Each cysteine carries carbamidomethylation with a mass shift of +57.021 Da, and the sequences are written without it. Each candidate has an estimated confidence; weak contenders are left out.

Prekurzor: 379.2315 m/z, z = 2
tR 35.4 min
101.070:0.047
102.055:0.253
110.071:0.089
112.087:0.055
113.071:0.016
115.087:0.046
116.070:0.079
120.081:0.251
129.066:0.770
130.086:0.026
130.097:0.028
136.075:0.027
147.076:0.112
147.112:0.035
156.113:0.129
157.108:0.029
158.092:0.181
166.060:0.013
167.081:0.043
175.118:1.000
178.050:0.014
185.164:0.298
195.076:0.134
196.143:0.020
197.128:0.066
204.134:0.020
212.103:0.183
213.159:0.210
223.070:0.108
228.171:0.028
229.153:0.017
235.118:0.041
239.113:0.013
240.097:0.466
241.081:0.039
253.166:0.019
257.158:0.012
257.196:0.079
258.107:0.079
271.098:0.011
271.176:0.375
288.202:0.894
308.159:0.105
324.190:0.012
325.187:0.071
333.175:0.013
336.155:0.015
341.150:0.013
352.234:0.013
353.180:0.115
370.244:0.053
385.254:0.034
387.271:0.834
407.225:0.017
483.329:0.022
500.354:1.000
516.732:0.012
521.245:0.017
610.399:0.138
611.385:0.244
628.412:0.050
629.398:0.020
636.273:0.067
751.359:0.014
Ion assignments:
101.07  a2
102.06  immonium E
112.09  immonium R-NH3
129.07  b2
157.11  y1-H2O
158.09  y1-NH3
175.12  y1
185.16  internal-IV-CO
213.16  internal-IV
240.10  b3-H2O
258.11  b3
271.18  y2-NH3
288.20  y2
353.18  b4-H2O
370.24  y3-NH3
387.27  y3
483.33  y4-NH3
500.35  y4
611.39  y5-H2O
629.40  y5
Plausible peptides: {"AGEIVLR": "75%"}
Neutral mass: 756.448 Da

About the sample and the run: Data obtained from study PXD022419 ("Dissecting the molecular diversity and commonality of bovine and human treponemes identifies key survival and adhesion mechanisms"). The sample: material: cell pellet. Digestion enzyme: trypsin. The measurements were made on Q Exactive.